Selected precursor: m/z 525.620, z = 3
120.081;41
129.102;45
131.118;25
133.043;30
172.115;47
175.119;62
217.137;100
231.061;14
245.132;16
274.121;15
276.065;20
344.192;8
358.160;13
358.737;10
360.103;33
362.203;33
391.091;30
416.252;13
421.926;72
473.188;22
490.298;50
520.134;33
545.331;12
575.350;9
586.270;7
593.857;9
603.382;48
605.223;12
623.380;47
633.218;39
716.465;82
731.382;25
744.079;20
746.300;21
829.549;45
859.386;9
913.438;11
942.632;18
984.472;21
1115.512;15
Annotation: 716.465 [y6]; 490.298 [y4]; 603.382 [y5]; 829.549 [y7]; 129.102 [y1-18]; 633.218 [b5]; 520.134 [int. C(+57.02)DDE]; 360.103 [int. DDE]; 362.203 [y3]; 133.043 [C(cam) immonium]; 391.091 [int. C(+57.02)DD]; 731.382 [y12^2]; 473.188 [int. DDEL]; 746.300 [b6]; 942.632 [y8]; 274.121 [b2]; 358.160 [int. DEL]; 605.223 [a5]; 358.737 [y6^2]; 593.857 [y10^2]; 859.386 [b7]; 344.192 [y3-18]
Call: IC(+57.02)DDELILIKNTK - 99%
Calculated monoisotopic mass: 1573.8385 Da; Bond coverage: 9 of 12; Precursor neutral mass: 1573.838 Da

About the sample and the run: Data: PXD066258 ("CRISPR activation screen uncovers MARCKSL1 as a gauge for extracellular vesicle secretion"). Source species: Homo sapiens. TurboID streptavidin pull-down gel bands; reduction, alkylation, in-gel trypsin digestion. The peptides come from proteins digested with trypsin. Tandem mass spectra were obtained by HCD.